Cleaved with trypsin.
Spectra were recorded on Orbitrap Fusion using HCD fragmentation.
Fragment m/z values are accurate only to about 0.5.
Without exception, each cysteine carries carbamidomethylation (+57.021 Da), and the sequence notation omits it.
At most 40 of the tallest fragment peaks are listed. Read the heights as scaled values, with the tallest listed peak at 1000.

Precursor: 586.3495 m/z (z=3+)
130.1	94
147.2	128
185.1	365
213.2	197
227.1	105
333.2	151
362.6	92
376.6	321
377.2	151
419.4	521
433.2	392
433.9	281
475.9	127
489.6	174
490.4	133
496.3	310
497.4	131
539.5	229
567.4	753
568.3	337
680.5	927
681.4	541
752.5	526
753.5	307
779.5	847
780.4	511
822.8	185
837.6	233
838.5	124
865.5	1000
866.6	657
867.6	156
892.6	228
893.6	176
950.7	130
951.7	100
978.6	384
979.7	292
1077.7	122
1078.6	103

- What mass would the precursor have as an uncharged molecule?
  A neutral mass of 1756.027 Da follows from (m/z − 1.00728) × 3.

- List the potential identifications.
  * IARPQEGLIVIAYSVK, 0.99

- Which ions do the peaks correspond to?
  147.2 [y1]; 333.2 [y3]; 496.3 [y4]; 567.4 [y5]; 680.5 [y6]; 779.5 [y7]; 892.6 [y8]; 822.8 [y15++]; 185.1 [b2]; 752.5 [b7]; 376.6 [b7++]; 865.5 [b8]; 433.2 [b8++]; 978.6 [b9]; 489.6 [b9++]; 1077.7 [b10]; 539.5 [b10++]; 130.1 [y1-NH3]; 497.4 [y4 iso1]; 568.3 [y5 iso1]; 681.4 [y6 iso1]; 753.5 [b7 iso1]; 780.4 [y7 iso1]; 866.6 [b8 iso1]; 979.7 [b9 iso1]; 1078.6 [b10 iso1]

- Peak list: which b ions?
  b2, b7, b8, b9 and b10.

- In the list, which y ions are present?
  y1, y3, y4, y5, y6, y7, y8 and y15.

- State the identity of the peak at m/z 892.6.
  That peak, m/z 892.6, is y8: the last 8 residues (IVIAYSVK), charge 1+.

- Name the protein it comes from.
  DUF4440 domain-containing protein (TK0001_0502, A0A2N9AIA5), residues 65 to 80; it is shared, with other genes numbering 1.